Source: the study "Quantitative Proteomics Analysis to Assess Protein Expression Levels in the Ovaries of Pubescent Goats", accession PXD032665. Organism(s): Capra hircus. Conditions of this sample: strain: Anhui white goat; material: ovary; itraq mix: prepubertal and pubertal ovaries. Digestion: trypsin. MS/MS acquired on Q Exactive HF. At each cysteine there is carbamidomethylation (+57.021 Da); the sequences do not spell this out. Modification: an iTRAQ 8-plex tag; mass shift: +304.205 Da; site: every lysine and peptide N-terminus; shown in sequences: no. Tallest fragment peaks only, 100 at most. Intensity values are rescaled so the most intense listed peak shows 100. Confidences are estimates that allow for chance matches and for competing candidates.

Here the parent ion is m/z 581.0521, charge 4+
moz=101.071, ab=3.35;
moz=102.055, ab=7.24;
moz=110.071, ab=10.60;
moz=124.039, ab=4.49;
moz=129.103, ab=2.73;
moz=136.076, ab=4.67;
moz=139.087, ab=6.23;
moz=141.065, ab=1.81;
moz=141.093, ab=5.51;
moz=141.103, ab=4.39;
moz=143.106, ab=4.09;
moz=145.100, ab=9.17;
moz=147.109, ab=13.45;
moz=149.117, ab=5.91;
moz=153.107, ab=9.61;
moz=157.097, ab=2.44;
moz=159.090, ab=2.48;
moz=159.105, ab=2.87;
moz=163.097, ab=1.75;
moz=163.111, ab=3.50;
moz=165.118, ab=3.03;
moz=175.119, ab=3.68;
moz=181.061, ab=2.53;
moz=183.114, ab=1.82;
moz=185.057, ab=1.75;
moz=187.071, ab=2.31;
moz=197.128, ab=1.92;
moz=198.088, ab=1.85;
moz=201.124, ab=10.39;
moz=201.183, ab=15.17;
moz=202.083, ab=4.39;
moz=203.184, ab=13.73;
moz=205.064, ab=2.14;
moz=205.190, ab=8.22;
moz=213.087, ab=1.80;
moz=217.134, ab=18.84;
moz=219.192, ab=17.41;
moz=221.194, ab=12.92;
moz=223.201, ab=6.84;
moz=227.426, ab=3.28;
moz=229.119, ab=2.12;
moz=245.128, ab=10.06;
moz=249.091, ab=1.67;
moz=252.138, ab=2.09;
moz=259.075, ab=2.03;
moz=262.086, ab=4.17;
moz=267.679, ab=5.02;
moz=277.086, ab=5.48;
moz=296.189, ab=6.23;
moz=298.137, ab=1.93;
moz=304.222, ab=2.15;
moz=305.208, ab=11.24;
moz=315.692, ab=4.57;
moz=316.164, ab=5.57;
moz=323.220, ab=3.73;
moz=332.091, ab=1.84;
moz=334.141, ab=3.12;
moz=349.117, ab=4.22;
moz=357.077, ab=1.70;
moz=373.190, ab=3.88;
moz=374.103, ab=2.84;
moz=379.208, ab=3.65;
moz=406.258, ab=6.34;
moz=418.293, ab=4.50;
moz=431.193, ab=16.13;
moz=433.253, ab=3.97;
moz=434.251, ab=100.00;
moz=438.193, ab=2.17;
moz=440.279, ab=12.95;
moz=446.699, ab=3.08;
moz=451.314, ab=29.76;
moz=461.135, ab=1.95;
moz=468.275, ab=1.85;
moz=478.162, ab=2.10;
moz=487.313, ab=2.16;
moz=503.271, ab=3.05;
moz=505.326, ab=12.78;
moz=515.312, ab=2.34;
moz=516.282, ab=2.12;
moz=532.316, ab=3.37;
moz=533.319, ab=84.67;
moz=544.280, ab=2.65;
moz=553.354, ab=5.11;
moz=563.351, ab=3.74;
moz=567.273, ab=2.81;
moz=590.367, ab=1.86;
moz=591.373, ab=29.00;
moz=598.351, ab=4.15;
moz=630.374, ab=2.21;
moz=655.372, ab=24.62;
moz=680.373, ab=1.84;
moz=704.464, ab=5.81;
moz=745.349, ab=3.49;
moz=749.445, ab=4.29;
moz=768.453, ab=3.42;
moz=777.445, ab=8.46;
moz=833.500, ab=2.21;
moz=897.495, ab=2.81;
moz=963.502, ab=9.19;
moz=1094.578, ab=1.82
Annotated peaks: 451.314: y1 +K, 598.351: y2 +M(ox), 655.372: y3 +G, 768.453: y4 +I, 897.495: y5 +E, 434.251: b1 +E, 533.319: b2 +V, 630.374: b3 +P, 777.445: b4 +F, 963.502: b6 +AD, 591.373: y3-CH4SO, 833.500: y5-CH4SO, 1094.578: y7-CH4SO, 515.312: b2-H2O, 406.258: a1, 505.326: a2, 749.445: a4, 316.164: int(PFA), 349.117: int(SNM(ox)), 431.193: int(PFAD), 102.055: immonium E, 305.208: cleaved tag
Potential peptides:
#1 EVPFADLSNM(ox)EIGM(ox)K (99%)
Mods: oxidation on M10 and oxidation on M14 | Theoretical neutral mass: 2320.1904 Da | Mass error: -4.8 ppm | Intensity explained: 50% | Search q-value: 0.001 | From protein: Scaffold protein ILK (ILK, A0A8C2RIQ7) | Stretches of unproven order: A5-D6, L7-M10